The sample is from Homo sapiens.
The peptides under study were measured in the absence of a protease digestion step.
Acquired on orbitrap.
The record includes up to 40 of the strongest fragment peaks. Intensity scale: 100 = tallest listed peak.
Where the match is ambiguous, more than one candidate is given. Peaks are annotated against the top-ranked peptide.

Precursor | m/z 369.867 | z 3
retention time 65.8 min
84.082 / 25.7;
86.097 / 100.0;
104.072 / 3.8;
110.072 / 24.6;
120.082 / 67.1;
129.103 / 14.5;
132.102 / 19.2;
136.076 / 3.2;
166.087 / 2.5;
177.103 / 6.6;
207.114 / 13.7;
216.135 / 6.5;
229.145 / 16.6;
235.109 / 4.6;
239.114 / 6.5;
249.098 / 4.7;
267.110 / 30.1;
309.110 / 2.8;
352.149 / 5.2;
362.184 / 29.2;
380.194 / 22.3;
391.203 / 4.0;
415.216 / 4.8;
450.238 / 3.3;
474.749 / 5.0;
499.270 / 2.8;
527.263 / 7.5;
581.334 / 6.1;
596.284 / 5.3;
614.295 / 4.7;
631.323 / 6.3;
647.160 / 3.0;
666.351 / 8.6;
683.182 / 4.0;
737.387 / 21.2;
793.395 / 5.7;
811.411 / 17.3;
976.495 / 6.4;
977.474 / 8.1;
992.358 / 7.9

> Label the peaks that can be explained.
86.097 immonium L/I; 120.082 immonium F; 267.110 b2; 362.184 b3-H2O; 84.082 immonium K-NH3; 110.072 immonium H; 380.194 b3; 132.102 y1; 811.411 b7-H2O; 207.114 FS-CO internal; 527.263 b4; 239.114 a2; 216.135 SK internal; 976.495 b8; 581.334 y5; 596.284 b5-H2O; 415.216 b7^2; 614.295 b5; 249.098 b2-H2O; 235.109 FS internal; 450.238 FSKS internal; 499.270 a4

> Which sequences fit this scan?
HELFSKSFI
Match probability: 0.99
Other contenders: n/a

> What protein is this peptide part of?
Gamma-adducin (ADD3, Q9UEY8), residues 612 to 620.